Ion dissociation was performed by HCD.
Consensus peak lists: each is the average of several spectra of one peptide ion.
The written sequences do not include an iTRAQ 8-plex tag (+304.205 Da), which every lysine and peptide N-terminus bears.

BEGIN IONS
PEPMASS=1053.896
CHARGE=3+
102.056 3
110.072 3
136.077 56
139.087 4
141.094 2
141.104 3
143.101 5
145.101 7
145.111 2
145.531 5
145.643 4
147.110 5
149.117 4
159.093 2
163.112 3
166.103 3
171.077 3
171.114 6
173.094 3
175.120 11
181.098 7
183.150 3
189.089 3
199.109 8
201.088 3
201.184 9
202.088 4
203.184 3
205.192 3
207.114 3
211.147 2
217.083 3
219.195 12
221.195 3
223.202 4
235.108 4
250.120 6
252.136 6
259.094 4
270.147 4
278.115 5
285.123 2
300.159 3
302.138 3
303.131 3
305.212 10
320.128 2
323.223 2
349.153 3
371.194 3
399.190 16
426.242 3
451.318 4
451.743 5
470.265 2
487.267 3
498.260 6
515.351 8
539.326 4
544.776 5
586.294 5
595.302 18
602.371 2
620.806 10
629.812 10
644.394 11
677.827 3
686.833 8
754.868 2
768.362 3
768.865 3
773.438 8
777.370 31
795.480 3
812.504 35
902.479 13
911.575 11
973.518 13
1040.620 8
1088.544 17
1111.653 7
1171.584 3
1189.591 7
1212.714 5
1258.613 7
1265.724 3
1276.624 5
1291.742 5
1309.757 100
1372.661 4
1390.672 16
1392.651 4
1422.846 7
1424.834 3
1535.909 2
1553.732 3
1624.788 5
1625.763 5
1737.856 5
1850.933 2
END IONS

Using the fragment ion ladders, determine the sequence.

Given a precursor m/z of 1053.896 and a charge of 3+, the neutral mass equals 3158.666 Da.

y-ion series, C-terminus onward, starting at 19.018 (water plus a proton):
y1 175.120: +156.102 = R
y? 602.371: +427.251 = a gap, left open
y? 812.504: +210.133 = possibly L/I + P (order not shown)
y? 911.575: +99.071 = V
y? 1040.620: +129.045 = E
y? 1111.653: +71.033 = A
y? 1212.714: +101.061 = T
y? 1309.757: +97.043 = P
y? 1422.846: +113.089 = L/I
From: last y ion; to: whole peptide (MH+); difference: 1736.83 = a gap, left open

Start at 1.007 (a proton) and follow the b series from the N-terminus:
b2 515.351: +514.344 = possibly L/I + P, after taking off the terminal +304.21 (order not shown)
b3 644.394: +129.043 = E
b4 773.438: +129.044 = E
b5 902.479: +129.041 = E
b6 973.518: +71.039 = A
b7 1088.544: +115.026 = D
b8 1189.591: +101.047 = T
b9 1276.624: +87.033 = S
b10 1390.672: +114.048 = N
b11 1553.732: +163.060 = Y
b12 1624.788: +71.056 = A
b13 1737.856: +113.068 = L/I
b14 1850.933: +113.077 = L/I

What the steps support is (514.344 Da)EEEADTSNYALLPTAEV(210.133 Da)(427.251 Da)R; they leave the rest open. Each L may be isoleucine.

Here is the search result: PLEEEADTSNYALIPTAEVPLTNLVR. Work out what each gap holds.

[+304.2054]-PL weighs 514.342, for the gap of 514.344.
PL weighs 210.137, for the gap of 210.133.
TNLV weighs 427.243, for the gap of 427.251.
Whole peptide: calculated 3158.665 Da, measured 3158.666.

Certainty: high
Labelled peaks: 1309.76 -> y12, 136.08 -> imm. Y, 812.50 -> y7, 1088.54 -> b7, 399.19 -> internal PTAE, 1390.67 -> b10, 973.52 -> b6, 902.48 -> b5, 175.12 -> y1, 911.58 -> y8, 644.39 -> b3, 305.21 -> cleaved tag, 1040.62 -> y9, 515.35 -> b2, 773.44 -> b4, 199.11 -> internal PT, 1111.65 -> y10, 1189.59 -> b8, 1422.85 -> y13, 181.10 -> internal PT-H2O, 145.10 -> internal TA-CO, 498.26 -> internal PTAEV, 171.11 -> internal PT-CO, 252.14 -> internal PTA-H2O, 250.12 -> internal NY-CO, 1624.79 -> b12, 1276.62 -> b9, 1737.86 -> b13, 278.12 -> internal NY, 1291.74 -> y12-H2O, 1212.71 -> y11, 259.09 -> internal EE, 270.15 -> internal PTA, 1372.66 -> b10-H2O, 235.11 -> internal YA, 539.33 -> internal PLTNL, 349.15 -> internal NYA, 795.48 -> y7-NH3, 1553.73 -> b11, 171.08 -> internal TS-H2O, 1171.58 -> b8-H2O, 189.09 -> internal TS, 303.13 -> internal TSN, 102.06 -> imm. E, 173.09 -> internal TA, 217.08 -> internal DT, 207.11 -> internal YA-CO, 201.09 -> internal EA, 426.24 -> internal PLTN, 183.15 -> internal IP-CO, 300.16 -> internal AEV, 302.14 -> internal TAE, 1535.91 -> y14, 602.37 -> y5, 285.12 -> internal TSN-H2O, 1850.93 -> b14, 211.15 -> internal IP